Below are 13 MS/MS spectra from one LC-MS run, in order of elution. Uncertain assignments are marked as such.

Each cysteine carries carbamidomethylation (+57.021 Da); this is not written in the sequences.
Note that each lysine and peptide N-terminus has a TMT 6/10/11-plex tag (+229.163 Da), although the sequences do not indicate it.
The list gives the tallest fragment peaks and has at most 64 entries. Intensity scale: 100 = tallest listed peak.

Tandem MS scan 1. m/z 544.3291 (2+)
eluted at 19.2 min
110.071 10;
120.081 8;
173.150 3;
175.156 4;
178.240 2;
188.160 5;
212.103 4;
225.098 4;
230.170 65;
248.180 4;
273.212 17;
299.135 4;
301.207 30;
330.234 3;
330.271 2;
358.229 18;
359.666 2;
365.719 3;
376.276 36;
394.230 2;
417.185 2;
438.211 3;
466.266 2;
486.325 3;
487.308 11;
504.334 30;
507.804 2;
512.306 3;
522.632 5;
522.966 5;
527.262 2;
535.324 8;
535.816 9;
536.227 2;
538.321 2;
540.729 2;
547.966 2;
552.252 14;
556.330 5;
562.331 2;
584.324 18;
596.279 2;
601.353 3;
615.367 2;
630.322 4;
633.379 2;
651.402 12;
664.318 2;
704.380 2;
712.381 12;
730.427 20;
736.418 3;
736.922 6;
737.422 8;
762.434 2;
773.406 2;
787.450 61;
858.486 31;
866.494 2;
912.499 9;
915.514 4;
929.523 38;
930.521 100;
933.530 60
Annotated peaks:
376.276 → y1 +K
504.334 → y3 +GA
633.379 → y4 +E
730.427 → y5 +P
365.719 → y5^2
787.450 → y6 +G
394.230 → y6^2
301.207 → b1 +A
358.229 → b2 +G
584.324 → b4 +PE
712.381 → b6 +GA
486.325 → y3-H2O
487.308 → y3-NH3
615.367 → y4-H2O
273.212 → a1
330.234 → a2
556.330 → a4
535.324 → p-H2O^2
535.816 → p-NH3^2
230.170 → intact tag
Potential peptides:
  AGPEGAK 55%
  none of these 45%
Precursor neutral mass: 1086.644 Da

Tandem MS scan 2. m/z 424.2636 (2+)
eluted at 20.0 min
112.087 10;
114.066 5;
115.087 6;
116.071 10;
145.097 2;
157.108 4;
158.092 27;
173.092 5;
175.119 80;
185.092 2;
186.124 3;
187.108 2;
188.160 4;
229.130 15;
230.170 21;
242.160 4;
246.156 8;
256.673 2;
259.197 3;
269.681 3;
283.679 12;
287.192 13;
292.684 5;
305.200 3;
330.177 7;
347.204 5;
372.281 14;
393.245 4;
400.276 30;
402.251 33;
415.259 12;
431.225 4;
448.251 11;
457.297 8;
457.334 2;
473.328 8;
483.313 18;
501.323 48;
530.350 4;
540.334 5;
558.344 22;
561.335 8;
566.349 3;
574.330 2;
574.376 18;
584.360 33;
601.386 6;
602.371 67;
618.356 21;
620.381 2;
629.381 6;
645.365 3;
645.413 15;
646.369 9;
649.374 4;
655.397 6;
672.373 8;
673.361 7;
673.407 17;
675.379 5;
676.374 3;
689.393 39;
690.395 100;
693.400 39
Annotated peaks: none made
Potential peptides: unknown
Precursor neutral mass: 846.513 Da

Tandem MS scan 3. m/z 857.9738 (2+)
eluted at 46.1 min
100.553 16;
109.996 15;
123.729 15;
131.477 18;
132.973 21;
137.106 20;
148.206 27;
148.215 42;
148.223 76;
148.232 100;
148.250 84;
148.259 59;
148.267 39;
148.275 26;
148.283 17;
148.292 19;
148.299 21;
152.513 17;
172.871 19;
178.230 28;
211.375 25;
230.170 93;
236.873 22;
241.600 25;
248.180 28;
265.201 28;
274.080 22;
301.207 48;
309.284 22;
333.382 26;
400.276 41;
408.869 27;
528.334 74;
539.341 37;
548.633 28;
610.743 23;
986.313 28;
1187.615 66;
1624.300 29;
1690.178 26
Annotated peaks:
539.341 → y2 +YK
1187.615 → y8
301.207 → b1 +A
400.276 → b2 +V
528.334 → b3 +Q
230.170 → intact tag
Potential peptides:
  AVQPGETYTYK 55%
  none of these 45%
Precursor neutral mass: 1713.933 Da

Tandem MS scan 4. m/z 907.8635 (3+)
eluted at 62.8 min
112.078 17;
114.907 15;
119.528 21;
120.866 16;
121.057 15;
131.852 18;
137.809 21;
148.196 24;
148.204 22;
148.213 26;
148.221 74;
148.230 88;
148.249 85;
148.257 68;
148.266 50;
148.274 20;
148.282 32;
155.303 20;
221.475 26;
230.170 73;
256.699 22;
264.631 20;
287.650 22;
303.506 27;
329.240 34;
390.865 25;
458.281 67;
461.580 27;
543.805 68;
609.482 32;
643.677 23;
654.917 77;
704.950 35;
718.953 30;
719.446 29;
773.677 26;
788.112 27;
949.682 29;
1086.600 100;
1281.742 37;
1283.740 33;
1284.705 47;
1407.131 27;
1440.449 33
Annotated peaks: none made
Potential peptides: no reliable match
Precursor neutral mass: 2720.569 Da

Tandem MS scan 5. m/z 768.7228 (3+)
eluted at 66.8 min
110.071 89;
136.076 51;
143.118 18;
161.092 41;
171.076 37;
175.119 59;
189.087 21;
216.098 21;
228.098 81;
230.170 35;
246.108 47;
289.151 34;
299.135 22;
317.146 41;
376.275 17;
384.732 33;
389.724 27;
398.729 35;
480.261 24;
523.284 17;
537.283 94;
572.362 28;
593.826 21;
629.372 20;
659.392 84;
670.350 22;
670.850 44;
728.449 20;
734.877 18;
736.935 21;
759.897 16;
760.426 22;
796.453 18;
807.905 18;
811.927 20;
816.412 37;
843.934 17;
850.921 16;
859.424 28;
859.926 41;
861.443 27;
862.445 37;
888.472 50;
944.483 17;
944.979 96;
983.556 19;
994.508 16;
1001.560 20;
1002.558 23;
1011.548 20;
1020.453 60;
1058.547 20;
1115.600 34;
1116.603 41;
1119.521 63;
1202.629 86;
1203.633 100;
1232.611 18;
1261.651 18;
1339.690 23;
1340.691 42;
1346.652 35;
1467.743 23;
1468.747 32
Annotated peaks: none made
Potential peptides: unassigned
Precursor neutral mass: 2303.147 Da
Some peaks fit a peptide that may have been co-isolated: GATLSHYNIVNNSNMIGDR, charge 3, m/z 769.06; its peaks: y1 175.119, b4 572.362, b5 659.392, b6 796.453, y9 1020.453, y10 1119.521, y11 1232.611, y12 1346.652

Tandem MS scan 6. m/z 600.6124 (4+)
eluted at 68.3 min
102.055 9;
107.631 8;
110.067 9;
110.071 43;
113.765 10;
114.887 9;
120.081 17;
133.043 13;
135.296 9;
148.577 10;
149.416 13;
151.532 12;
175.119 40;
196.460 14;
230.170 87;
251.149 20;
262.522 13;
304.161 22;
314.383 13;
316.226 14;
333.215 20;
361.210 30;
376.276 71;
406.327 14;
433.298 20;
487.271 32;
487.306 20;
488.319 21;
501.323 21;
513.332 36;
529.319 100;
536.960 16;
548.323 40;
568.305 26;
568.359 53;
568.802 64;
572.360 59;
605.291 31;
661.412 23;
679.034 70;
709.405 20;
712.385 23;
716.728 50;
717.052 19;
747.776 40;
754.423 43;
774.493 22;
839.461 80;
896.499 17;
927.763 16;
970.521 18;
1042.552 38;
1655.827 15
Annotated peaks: none made
Potential peptides: no confident match
Precursor neutral mass: 2398.420 Da

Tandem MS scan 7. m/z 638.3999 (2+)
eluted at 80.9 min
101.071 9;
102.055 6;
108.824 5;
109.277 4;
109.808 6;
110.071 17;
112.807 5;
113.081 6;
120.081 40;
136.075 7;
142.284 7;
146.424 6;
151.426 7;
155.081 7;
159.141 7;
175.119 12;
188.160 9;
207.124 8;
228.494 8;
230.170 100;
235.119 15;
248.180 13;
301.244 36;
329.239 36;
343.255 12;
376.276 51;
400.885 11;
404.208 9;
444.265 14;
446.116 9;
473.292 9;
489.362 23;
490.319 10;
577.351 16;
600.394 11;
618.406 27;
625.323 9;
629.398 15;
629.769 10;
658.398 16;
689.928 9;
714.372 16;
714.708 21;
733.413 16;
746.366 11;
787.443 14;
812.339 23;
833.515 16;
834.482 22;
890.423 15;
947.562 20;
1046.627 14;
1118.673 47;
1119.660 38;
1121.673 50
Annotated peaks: none made
Potential peptides: no reliable match
Precursor neutral mass: 1274.785 Da

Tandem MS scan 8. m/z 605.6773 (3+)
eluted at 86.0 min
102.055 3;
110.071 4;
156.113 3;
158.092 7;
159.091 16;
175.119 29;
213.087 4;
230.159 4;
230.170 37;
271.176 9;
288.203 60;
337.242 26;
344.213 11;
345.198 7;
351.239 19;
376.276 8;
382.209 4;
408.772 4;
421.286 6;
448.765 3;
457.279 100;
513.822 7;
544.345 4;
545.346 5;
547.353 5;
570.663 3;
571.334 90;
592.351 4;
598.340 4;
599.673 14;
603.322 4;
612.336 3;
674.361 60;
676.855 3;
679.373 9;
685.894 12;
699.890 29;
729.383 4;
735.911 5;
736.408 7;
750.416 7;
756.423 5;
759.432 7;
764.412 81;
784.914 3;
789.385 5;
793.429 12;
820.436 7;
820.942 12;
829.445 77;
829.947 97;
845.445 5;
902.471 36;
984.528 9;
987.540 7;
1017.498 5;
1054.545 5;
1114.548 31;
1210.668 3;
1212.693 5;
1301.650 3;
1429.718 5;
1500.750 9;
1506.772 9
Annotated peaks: none made
Potential peptides: no reliable match
Precursor neutral mass: 1814.010 Da

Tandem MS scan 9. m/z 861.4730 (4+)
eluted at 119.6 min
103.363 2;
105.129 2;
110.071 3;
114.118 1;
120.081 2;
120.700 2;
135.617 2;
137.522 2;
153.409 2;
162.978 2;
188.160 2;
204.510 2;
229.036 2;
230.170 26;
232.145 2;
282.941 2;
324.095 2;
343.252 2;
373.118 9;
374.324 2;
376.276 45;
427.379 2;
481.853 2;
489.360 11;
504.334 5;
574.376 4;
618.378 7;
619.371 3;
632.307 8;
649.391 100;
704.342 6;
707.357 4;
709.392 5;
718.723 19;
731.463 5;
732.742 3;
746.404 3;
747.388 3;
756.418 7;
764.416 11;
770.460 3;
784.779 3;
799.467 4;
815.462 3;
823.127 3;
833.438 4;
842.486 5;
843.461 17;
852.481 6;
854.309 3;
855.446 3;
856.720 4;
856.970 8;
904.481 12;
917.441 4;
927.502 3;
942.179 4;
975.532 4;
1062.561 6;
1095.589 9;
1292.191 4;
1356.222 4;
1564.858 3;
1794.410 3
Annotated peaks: none made
Potential peptides: no confident match
Precursor neutral mass: 3441.863 Da

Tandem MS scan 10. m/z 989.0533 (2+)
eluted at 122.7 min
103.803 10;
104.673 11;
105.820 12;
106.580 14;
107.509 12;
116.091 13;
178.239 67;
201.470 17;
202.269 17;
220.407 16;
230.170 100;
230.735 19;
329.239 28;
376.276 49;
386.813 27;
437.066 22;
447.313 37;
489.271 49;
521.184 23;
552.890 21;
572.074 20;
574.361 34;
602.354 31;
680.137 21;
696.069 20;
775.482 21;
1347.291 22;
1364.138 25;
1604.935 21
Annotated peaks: none made
Potential peptides: none found
Precursor neutral mass: 1976.092 Da

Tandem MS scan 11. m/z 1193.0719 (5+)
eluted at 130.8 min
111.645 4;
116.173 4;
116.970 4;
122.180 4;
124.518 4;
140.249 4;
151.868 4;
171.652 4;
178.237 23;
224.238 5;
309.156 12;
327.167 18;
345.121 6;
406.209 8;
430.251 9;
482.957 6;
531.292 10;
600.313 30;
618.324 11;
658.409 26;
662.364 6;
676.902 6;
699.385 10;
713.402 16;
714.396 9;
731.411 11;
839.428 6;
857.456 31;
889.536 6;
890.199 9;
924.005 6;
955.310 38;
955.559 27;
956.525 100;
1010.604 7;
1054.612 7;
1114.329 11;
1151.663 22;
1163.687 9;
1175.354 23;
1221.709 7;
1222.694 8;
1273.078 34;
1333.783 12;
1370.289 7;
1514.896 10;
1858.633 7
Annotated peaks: none made
Potential peptides: unidentified
Precursor neutral mass: 5960.323 Da

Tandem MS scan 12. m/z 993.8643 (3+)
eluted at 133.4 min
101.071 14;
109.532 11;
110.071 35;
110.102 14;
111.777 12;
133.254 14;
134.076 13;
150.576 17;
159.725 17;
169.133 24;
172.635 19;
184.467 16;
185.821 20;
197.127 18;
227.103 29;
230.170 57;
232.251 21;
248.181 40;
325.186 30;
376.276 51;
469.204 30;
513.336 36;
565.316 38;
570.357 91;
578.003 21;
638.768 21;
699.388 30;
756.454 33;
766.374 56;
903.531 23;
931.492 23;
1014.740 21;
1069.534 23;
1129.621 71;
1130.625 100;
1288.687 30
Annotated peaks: none made
Potential peptides: unidentified
Precursor neutral mass: 2978.571 Da

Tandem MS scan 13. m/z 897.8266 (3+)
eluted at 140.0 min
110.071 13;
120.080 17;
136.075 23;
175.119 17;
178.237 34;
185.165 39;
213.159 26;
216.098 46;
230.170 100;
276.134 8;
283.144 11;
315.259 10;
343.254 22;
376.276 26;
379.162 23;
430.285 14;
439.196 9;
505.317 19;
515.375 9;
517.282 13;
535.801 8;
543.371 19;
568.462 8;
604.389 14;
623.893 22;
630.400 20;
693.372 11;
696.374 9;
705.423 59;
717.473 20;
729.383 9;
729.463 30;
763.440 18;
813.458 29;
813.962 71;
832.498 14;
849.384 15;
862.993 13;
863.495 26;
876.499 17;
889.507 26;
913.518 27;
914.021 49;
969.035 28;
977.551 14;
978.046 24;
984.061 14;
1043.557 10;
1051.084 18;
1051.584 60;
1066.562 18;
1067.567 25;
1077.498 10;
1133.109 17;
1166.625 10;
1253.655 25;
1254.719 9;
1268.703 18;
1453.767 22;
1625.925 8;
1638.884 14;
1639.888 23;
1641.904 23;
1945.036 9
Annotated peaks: none made
Potential peptides: unknown
Precursor neutral mass: 2690.458 Da

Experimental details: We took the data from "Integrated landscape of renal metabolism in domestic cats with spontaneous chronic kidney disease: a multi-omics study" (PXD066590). This one is from Felis catus. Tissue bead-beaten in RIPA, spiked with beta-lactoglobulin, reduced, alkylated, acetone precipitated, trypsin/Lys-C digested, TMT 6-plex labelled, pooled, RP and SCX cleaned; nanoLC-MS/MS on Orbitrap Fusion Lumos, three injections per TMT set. Recorded for this sample: material: kidney medulla. Digestion enzyme: trypsin. What were the spectra measured on? Orbitrap Fusion Lumos.